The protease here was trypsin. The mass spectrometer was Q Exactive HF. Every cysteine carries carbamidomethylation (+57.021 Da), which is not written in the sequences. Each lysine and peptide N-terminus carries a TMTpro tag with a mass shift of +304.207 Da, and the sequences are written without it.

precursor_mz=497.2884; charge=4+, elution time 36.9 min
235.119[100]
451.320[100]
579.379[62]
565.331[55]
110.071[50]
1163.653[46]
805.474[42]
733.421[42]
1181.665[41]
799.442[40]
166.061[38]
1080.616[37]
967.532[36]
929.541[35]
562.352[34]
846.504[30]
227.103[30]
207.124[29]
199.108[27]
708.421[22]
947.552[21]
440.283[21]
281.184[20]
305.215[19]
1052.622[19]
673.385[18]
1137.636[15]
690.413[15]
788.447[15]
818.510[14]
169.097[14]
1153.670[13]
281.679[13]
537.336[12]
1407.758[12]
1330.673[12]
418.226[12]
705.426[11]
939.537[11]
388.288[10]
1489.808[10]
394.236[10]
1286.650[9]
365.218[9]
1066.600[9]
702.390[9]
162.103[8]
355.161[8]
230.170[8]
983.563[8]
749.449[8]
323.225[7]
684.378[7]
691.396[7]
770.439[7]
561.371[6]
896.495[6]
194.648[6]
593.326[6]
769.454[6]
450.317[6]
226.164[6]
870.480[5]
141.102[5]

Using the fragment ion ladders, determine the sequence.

The precursor appears at m/z 497.2884 with charge 4+; its neutral mass is 1985.124 Da.

Here is the y series, read from the C-terminus and starting from water plus a proton (19.018):
y1 451.320: +432.302 = K(+304.21)
y2 579.379: +128.059 = Q
y3 708.421: +129.042 = E
y4 805.474: +97.053 = P
Remaining mass between the last y ion and MH+: 1180.66 = a stretch that the mass alone does not identify

b ladder, read from the N-terminal end, beginning with a proton (1.007):
b? 799.442: +798.435 = a stretch that the mass alone does not identify
b? 896.495: +97.053 = P
b? 967.532: +71.037 = A
b? 1080.616: +113.084 = L/I
b? 1181.665: +101.049 = T
b? 1407.758: +226.093 = a gap, perhaps E + P
Remainder from the last b ion to MH+ minus water: 560.36 = a gap, perhaps K(+304.21) + Q

These singly charged ions give only part of the sequence: (798.435 Da)PALTPEQK. L stands for leucine or isoleucine, which have the same mass.

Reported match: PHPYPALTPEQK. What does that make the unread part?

(tmtpro)-PHPY weighs 798.435, for the gap of 798.435.
Whole peptide: calculated 1985.123 Da, measured 1985.124.

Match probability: 99%
Identified fragments: 110.07 [imm(H)]; 141.10 [internal PA-CO]; 169.10 [internal PA]; 199.11 [internal TP]; 207.12 [internal HP-CO]; 226.16 [y1++]; 227.10 [internal PE]; 235.12 [internal HP]; 281.68 [y2-NH3++]; 305.22 [whole tag]; 355.16 [internal PEQ]; 394.24 [y4-H2O++]; 451.32 [y1]; 561.37 [y2-H2O]; 562.35 [y2-NH3]; 579.38 [y2]; 690.41 [y3-H2O]; 691.40 [y3-NH3]; 708.42 [y3]; 788.45 [y4-NH3]; 799.44 [b4]; 805.47 [y4]; 896.50 [b5]; 939.54 [a6]; 967.53 [b6]; 1052.62 [a7]; 1080.62 [b7]; 1153.67 [a8]; 1163.65 [b8-H2O]; 1181.67 [b8]; 1407.76 [b10]